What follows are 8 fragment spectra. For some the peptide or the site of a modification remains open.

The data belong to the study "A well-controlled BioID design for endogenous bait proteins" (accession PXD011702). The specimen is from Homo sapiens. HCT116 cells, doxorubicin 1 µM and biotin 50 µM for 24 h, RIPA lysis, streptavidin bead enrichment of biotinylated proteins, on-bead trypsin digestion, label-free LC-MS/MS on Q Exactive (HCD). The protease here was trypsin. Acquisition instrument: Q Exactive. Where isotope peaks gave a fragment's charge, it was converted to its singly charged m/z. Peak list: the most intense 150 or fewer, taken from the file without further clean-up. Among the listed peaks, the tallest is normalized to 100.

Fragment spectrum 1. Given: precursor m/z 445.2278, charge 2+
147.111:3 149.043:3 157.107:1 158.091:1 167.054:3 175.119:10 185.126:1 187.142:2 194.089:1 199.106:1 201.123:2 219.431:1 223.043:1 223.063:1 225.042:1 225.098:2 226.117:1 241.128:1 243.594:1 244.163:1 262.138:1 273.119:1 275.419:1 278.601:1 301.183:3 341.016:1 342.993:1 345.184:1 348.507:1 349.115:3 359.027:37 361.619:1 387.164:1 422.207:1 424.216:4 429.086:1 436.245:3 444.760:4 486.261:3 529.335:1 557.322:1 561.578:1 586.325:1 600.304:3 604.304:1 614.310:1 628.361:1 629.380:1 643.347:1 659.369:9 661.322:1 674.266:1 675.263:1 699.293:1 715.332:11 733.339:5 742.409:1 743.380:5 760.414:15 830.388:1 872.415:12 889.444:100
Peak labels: 157.107 -> y1-H2O, 158.091 -> y1-NH3, 175.119 -> y1, 273.119 -> y2-NH3, 345.184 -> a3, 387.164 -> y3-NH3, 486.261 -> b4, 600.304 -> b5, 604.304 -> y5, 715.332 -> b6, 733.339 -> y6, 889.444 -> parent
Best candidate: RESINDR
Assignment confidence: 0.90
Other contenders: nothing close
Molecular formula: C34H60N14O14
Precursor error: -0.3 ppm
Intensity explained: 50%
Backbone bonds with an ion: 5 of 6
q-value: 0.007
Source protein: Tyrosine-protein kinase BAZ1B (BAZ1B, Q9UIG0)
Residues: 187-193
Stretches of unproven order: S3-I4

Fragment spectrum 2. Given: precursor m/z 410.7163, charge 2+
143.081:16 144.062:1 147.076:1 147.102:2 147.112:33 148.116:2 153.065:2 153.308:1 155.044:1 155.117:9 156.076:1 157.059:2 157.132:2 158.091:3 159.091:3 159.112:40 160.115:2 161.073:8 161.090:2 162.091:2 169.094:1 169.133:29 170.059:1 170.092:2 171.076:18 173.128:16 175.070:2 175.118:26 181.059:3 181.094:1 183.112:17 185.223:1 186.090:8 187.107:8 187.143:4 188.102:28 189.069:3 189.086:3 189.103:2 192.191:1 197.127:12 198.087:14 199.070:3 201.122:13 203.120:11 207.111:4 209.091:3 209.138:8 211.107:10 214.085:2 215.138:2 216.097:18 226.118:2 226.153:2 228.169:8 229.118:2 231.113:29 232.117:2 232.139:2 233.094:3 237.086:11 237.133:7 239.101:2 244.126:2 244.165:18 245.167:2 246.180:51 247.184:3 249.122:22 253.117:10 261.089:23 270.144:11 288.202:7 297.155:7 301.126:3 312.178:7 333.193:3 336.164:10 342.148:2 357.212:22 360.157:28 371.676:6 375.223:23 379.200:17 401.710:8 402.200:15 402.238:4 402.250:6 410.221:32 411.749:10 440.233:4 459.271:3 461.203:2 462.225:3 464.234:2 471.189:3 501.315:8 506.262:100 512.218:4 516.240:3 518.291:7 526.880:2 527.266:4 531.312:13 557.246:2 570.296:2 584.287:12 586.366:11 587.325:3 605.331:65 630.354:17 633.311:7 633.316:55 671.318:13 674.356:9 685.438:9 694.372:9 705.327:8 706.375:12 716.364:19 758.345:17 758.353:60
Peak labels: 147.112 -> y1, 148.116 -> y1 M+1, 188.102 -> a2, 198.087 -> b2-H2O, 199.070 -> b2-NH3, 216.097 -> b2, 228.169 -> y2-H2O, 246.180 -> y2, 247.184 -> y2 M+1, 297.155 -> b3-H2O, 342.148 -> int. VME-H2O, 357.212 -> y3-H2O, 360.157 -> int. VME, 375.223 -> y3, 401.710 -> parent-H2O++, 402.200 -> parent-NH3++, 461.203 -> int. TVME, 506.262 -> y4, 587.325 -> y5-H2O, 605.331 -> y5, 706.375 -> y6
Best candidate: NTVMEVK
Assignment confidence: 0.99
Other contenders: nothing close
Molecular formula: C34H61N9O12S
Precursor error: +2.4 ppm
Intensity explained: 34%
Backbone bonds with an ion: 6 of 6
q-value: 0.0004
Source protein: pre-mRNA 3' end processing protein WDR33 (WDR33, Q9C0J8)
Residues: 289-295
Stretches of unproven order: none

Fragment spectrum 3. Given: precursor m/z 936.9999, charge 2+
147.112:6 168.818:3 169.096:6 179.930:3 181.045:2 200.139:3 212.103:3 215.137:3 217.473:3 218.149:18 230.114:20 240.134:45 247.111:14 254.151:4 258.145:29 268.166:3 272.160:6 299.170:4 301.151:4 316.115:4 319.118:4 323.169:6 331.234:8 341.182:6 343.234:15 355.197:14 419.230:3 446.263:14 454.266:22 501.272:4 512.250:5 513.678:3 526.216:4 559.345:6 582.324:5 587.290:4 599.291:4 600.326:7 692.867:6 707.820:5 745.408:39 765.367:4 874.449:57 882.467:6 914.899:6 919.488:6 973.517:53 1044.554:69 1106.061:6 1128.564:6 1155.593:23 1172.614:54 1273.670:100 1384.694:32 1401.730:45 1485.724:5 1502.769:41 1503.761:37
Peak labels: none
Best candidate: no confident match

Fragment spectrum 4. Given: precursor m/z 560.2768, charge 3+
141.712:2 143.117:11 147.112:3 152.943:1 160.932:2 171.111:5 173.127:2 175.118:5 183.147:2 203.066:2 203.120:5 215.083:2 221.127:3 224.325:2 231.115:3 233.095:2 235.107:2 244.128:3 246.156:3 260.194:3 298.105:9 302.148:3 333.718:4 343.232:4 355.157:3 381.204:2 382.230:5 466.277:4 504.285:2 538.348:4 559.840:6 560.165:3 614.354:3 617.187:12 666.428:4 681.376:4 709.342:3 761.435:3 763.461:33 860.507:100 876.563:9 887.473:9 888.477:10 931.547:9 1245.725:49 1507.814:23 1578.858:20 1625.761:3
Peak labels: none
Best candidate: no reliable match

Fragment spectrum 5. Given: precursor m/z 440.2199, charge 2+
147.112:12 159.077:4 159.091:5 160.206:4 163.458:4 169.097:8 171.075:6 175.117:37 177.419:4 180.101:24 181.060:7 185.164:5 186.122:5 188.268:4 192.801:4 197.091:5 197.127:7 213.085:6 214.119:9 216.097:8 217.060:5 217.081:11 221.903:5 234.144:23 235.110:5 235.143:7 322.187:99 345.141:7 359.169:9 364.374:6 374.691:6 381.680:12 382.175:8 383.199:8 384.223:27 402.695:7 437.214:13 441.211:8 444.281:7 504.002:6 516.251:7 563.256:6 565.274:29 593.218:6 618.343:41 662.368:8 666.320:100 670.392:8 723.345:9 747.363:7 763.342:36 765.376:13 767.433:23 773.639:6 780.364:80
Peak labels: 175.117 -> y1, 186.122 -> a2, 197.091 -> b2-NH3, 214.119 -> b2, 216.097 -> int. NT, 322.187 -> y2, 345.141 -> int. TQD, 381.680 -> y6-H2O++, 382.175 -> y6-NH3++, 437.214 -> y3, 565.274 -> y4, 666.320 -> y5, 763.342 -> y6-NH3, 780.364 -> y6
Best candidate: VNTQDFR
Assignment confidence: 0.98
Other contenders: nothing close
Molecular formula: C37H58N12O13
Precursor error: +0.7 ppm
Intensity explained: 54%
Backbone bonds with an ion: 6 of 6
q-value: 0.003
Source protein: Tight junction protein 2 (TJP2, Q9UDY2)
Residues: 558-564
Stretches of unproven order: none

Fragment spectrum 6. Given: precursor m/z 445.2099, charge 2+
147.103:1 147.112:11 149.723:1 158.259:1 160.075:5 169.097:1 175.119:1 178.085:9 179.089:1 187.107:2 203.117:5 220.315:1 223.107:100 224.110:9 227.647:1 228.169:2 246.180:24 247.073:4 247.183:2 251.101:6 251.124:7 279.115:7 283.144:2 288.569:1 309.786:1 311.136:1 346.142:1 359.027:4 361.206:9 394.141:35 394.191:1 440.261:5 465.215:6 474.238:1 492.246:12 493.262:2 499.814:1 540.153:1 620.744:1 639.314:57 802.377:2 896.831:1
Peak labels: none
Best candidate: no reliable match

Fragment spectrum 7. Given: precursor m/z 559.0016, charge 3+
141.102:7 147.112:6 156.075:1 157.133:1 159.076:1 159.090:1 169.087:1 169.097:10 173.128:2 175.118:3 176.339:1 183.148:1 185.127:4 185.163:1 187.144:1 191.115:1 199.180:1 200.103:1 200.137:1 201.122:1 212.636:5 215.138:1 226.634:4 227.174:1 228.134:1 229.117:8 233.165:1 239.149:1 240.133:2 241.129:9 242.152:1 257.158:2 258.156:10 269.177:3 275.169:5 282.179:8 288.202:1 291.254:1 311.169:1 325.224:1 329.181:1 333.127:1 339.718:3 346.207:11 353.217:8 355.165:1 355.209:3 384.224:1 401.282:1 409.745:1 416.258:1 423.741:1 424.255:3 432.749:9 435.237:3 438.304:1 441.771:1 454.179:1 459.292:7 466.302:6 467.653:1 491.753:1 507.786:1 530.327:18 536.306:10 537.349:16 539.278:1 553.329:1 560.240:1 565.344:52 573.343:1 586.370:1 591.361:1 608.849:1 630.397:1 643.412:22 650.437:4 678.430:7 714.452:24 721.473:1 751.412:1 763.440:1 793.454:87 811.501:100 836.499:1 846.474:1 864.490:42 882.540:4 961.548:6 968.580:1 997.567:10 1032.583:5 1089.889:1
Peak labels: none
Best candidate: no peptide assigned

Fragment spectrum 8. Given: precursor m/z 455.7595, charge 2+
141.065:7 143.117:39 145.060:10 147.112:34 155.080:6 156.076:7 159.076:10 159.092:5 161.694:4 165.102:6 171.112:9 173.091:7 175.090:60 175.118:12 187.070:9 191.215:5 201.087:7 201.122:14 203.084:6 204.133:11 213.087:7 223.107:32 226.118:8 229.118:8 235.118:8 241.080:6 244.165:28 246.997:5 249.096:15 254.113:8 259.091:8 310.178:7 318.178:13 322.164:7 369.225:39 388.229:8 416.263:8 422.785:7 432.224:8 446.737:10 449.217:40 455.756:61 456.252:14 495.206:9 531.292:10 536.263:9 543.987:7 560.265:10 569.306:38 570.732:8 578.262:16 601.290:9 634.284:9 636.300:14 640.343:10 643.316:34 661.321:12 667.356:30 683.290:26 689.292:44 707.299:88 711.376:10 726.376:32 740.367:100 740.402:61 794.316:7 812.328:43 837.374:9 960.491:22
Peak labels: none
Best candidate: not identified